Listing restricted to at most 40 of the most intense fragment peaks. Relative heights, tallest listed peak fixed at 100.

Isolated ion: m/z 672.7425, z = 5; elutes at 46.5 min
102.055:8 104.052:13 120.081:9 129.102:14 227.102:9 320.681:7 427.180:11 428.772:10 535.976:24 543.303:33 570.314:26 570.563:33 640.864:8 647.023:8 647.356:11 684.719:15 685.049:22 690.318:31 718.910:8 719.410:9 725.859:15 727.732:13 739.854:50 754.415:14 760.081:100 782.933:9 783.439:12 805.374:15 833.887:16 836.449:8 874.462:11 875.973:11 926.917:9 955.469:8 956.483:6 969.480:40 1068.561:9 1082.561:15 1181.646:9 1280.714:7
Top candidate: ASRPYDVDRDGFVMGEGAGVVILETLEHAQK
Estimated probability: 90%
Formula: C146H231N41O48S
Precursor error: +4.3 ppm
Intensity explained: 39%
From protein: 3-oxoacyl-[acyl-carrier-protein] synthase 2 (Amuc_1327, B2UKM8)
Position in protein: 220-250
Species: Akkermansia muciniphila
Neutral mass: 3358.676 Da
Residues whose order the peaks leave open: A1-D6, V7-V13, G19-V20, E24-K31
Labelled peaks:
  955.469 y8
  1068.561 y9
  1181.646 y10
  1280.714 y11
  640.864 y11++
  718.910 y13++
  754.415 y14++
  782.933 y15++
  875.973 y17++
  690.318 b6
  739.854 b13++
  805.374 b14++
  833.887 b15++
  926.917 b17++
  129.102 y1-H2O
  102.055 immonium E
  104.052 immonium M
  120.081 immonium F
  719.410 y13++ isotope
  783.439 y15++ isotope

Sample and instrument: The biological source of the sample is Akkermansia muciniphila ATCC BAA-835. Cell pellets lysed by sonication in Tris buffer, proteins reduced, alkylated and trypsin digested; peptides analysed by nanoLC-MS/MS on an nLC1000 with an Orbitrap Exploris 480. Sample conditions: strain: MucT (ATCC BAA-835); material: cells; medium: basal medium; treatment: vehicle control; time: 21 h. The enzyme used for digestion was trypsin. Fragmentation by HCD; spectra measured on Orbitrap Exploris 480.